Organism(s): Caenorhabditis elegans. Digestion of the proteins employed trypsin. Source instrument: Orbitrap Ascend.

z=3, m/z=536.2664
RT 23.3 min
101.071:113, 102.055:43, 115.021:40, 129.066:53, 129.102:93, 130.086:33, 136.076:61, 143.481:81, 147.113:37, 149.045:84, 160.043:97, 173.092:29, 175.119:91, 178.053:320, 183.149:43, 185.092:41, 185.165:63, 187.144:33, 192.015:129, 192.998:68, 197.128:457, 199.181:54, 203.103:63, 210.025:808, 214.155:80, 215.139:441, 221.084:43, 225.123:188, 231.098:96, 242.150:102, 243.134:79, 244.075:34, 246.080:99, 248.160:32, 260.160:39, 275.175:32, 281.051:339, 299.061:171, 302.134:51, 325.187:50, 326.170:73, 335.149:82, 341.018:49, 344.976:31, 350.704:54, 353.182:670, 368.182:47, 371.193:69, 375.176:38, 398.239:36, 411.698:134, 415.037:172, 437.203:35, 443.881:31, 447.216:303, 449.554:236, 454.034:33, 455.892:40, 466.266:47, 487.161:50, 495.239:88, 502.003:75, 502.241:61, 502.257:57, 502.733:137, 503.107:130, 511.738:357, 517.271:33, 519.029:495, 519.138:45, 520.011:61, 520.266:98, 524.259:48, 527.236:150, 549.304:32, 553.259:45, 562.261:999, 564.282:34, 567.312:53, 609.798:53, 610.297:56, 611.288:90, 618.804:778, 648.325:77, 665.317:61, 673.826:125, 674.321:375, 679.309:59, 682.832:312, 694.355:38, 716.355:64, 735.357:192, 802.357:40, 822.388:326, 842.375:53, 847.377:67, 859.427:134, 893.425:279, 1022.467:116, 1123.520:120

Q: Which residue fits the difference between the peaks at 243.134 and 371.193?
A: The interval measures 128.059 and matches glutamine (Q), residue mass 128.059.

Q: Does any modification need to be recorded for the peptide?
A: Yes, the peptide has carbamidomethylation on K11 and carbamidomethylation on C12.

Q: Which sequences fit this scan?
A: ELQLTEASSQK(cam)C(cam)R (high)

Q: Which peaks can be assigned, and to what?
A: 101.071 imm Q, 102.055 a1, 175.119 y1, 203.103 int(TE-CO), 214.155 int(LQ-CO), 215.139 a2, 225.123 b2-H2O, 231.098 int(TE), 242.150 int(LQ), 243.134 b2, 302.134 int(TEA), 335.149 y2, 353.182 b3-H2O, 368.182 y5++, 371.193 b3, 411.698 y6++, 447.216 y7++, 466.266 b4-H2O, 502.257 y3-H2O, 502.733 y8-H2O++, 511.738 y8++, 520.266 y3, 553.259 y9-H2O++, 562.261 y9++, 567.312 b5-H2O, 609.798 y10-H2O++, 610.297 y10-H2O++ isotope, 618.804 y10++, 648.325 y4, 673.826 y11-H2O++, 674.321 y11-NH3++, 682.832 y11++, 735.357 y5, 822.388 y6, 893.425 y7, 1022.467 y8, 1123.520 y9

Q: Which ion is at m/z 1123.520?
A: Assignment for m/z 1123.520: y9, i.e. the last 9 residues (TEASSQKCR), charge 1+.

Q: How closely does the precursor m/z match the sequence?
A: Calc. m/z 536.2666, error -0.4 ppm.

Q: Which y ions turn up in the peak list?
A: y1, y2, y3, y4, y5, y6, y7, y8, y9, y10 and y11.